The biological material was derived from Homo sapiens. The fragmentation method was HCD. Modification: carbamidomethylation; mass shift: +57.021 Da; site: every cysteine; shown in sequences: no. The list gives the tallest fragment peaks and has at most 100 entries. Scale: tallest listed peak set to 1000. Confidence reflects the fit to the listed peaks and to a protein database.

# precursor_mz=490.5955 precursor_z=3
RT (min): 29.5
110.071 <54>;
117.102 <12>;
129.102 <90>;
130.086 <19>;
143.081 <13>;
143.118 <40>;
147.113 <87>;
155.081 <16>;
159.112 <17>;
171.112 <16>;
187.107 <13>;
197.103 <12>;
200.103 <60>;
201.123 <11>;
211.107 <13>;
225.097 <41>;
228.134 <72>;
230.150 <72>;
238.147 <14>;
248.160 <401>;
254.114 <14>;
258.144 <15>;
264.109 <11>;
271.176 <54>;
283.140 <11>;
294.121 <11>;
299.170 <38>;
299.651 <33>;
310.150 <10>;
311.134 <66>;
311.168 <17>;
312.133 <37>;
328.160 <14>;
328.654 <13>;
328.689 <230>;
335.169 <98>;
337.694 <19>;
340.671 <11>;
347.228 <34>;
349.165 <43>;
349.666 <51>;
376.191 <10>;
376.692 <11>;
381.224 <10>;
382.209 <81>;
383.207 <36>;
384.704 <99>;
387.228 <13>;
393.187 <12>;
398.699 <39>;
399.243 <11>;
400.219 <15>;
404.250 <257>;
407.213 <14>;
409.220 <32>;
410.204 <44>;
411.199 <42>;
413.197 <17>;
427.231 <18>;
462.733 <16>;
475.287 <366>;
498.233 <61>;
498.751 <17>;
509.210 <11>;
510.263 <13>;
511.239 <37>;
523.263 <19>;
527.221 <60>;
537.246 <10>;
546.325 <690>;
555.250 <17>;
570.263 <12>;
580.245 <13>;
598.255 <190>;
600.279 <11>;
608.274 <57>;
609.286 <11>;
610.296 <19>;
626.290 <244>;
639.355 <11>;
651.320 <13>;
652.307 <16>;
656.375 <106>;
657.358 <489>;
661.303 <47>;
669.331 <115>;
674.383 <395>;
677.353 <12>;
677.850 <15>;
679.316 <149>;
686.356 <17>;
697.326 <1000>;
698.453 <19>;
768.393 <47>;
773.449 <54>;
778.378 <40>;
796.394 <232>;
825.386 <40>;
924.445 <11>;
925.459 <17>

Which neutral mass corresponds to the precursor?
1468.765 Da, found by subtracting 1.00728 from the m/z and multiplying the difference by 3.

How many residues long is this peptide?
It has 16 residues.

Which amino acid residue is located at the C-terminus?
Lysine (K).

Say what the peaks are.
147.113 y1+ | 248.160 y2+ | 347.228 y3+ | 404.250 y4+ | 475.287 y5+ | 238.147 y5++ | 546.325 y6+ | 674.383 y7+ | 337.694 y7++ | 773.449 y8+ | 387.228 y8++ | 187.107 b2+ | 411.199 b4+ | 498.233 b5+ | 555.250 b6+ | 626.290 b7+ | 697.326 b8+ | 349.165 b8++ | 796.394 b9+ | 398.699 b9++ | 924.445 b10+ | 462.733 b10++ | 129.102 y1-H2O+ | 130.086 y1-NH3+ | 230.150 y2-H2O+ | 656.375 y7-H2O+ | 657.358 y7-NH3+ | 328.689 y7-H2O++ | 393.187 b4-H2O+ | 537.246 b6-H2O+ | 608.274 b7-H2O+ | 679.316 b8-H2O+ | 778.378 b9-H2O+ | 159.112 a2+ | 669.331 a8+ | 143.081 int. AA | 143.118 int. AV-CO | 171.112 int. AV | 197.103 int. SH-CO | 200.103 int. QA | 201.123 int. VT | 225.097 int. SH | 228.134 int. VQ | 258.144 int. GVT | 299.170 int. AVQ | 328.160 int. QAAG | 110.071 Imm-H

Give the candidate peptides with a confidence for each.
VSSHSGAAVQAAGVTK (very strong, 99%)

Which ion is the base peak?
Assignment for m/z 697.326: b8+, i.e. the first 8 residues (VSSHSGAA), charge 1+.

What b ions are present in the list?
b2, b4, b5, b6, b7, b8, b9 and b10.

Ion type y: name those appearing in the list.
y1, y2, y3, y4, y5, y6, y7 and y8.

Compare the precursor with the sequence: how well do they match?
m/z (calc) = 490.5951; error = +0.9 ppm.